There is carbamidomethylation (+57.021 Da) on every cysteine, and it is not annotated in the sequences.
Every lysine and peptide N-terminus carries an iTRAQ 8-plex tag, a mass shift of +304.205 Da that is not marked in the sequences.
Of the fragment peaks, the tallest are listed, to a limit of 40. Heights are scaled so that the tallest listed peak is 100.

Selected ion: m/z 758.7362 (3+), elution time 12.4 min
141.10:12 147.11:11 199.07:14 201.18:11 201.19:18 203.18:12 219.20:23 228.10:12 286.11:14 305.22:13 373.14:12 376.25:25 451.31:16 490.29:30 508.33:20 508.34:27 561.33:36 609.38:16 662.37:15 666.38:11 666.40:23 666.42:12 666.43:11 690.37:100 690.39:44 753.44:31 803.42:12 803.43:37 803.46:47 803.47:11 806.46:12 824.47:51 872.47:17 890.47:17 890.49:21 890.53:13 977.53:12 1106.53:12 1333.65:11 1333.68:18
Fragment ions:
ion	m/z
y(1) +K	451.31
y(2) +G	508.34
y(3) +T	609.38
y(4) +G	666.42
y(5) +S	753.44
y(6) +A	824.47
b(1) +A	376.25
b(2) +N	490.29
b(3) +A	561.33
b(4) +E	690.37
b(5) +I	803.46
b(6) +S	890.49
b(7) +S	977.53
y(6)-18	806.46
b(6)-18	872.47
b(11)-18	1333.65
Best hit: ANAEISSESASVASGTGK (0.99)
PTMs: only the fixed ones | Share of listed intensity explained: 54% | Bonds covered: 13 of 17 | Precursor neutral mass: 2273.187 Da | Stretches of unproven order: E8-V12

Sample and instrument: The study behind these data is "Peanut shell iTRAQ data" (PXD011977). This sample is of Arachis hypogaea origin. Recorded for this sample: run type: fraction series; material: shell; extract: high-pH reversed-phase peptide fraction; itraq channels: mixed treatment conditions. Proteolysis was carried out with trypsin. Measured on TripleTOF 5600.